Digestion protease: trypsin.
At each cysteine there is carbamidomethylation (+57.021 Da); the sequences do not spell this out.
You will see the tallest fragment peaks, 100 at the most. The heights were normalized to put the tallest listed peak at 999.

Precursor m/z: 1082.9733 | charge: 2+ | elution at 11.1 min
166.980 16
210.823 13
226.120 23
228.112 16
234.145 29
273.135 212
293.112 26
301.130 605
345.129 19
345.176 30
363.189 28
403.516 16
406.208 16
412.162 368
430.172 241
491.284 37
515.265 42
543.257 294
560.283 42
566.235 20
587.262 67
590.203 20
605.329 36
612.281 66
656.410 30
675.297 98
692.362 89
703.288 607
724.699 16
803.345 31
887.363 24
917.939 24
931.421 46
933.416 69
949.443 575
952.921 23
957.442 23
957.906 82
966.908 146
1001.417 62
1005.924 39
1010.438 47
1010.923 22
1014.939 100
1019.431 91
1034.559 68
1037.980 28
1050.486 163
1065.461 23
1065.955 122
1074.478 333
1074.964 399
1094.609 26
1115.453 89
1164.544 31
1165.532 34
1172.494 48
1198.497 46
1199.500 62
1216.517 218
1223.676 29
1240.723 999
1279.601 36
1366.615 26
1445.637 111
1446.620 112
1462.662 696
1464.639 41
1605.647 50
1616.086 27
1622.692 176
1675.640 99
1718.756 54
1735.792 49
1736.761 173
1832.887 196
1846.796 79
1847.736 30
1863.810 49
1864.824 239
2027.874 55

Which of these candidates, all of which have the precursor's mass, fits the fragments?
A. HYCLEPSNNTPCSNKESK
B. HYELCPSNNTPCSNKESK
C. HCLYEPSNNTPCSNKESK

HYELCPSNNTPCSNKESK, candidate B. The b and y ions that match come to 17 for A, 21 for B and 15 for C.

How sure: high
Assignments:
234.145 y2
273.135 a2
293.112 int(YE)
301.130 b2
345.176 y3-H2O
363.189 y3
412.162 b3-H2O
430.172 b3
491.284 y4
515.265 a4
543.257 b4
587.262 int(PCSNK)
605.329 y5
675.297 a5
692.362 y6
703.288 b5
803.345 y14-NH3 2+
887.363 b7
931.421 y8-H2O
949.443 y8
957.906 b16-NH3 2+
1001.417 b8
1005.924 y17-NH3 2+
1050.486 y9
1074.478 precursor-NH3 2+
1115.453 b9
1164.544 y10
1198.497 b10-H2O
1199.500 b10-NH3
1216.517 b10
1445.637 y13-NH3
1462.662 y13
1605.647 y14-NH3
1622.692 y14
1718.756 y15-NH3
1735.792 y15
1846.796 y16-H2O
1864.824 y16
2027.874 y17